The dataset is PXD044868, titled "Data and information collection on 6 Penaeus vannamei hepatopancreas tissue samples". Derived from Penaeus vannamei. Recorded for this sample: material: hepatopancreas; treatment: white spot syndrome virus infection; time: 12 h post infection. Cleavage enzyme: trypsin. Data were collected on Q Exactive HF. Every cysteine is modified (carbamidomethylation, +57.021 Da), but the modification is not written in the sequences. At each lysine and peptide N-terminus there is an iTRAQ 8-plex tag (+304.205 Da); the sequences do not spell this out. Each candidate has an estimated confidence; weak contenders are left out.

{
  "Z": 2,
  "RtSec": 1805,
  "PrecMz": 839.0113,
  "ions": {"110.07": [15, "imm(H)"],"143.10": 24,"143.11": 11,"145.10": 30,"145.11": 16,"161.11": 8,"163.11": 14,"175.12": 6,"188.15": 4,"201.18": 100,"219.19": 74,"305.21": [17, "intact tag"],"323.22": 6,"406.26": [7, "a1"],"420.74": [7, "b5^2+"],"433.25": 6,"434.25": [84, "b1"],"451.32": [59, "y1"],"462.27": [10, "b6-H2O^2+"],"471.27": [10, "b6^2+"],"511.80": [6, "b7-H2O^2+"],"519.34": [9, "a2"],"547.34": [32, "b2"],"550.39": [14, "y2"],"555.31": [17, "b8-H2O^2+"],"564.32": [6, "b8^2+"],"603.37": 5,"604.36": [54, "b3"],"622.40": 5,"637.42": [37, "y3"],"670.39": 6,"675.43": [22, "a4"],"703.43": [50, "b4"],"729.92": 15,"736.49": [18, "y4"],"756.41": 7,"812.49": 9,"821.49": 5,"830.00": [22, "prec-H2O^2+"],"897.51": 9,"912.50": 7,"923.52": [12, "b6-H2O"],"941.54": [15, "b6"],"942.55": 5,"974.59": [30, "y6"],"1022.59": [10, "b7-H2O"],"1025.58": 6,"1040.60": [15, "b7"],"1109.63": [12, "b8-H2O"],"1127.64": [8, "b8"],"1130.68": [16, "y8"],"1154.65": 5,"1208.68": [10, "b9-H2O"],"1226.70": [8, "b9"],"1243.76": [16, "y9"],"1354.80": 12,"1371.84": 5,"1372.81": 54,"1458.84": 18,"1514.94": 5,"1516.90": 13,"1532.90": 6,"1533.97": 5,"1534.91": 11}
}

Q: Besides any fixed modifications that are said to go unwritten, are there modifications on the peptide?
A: No, none.

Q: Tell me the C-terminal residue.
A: Lysine, symbol K.

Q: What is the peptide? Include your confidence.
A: ELGVHTVSVK (99%)

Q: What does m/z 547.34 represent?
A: At m/z 547.34 the ion is b2, which denotes the first 2 residues (EL), charge 1+.

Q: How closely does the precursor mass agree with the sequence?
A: By calculation the m/z is 839.0114, which means an error of -0.1 ppm.

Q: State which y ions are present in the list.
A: y1, y2, y3, y4, y6, y8 and y9.

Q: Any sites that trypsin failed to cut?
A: None were missed.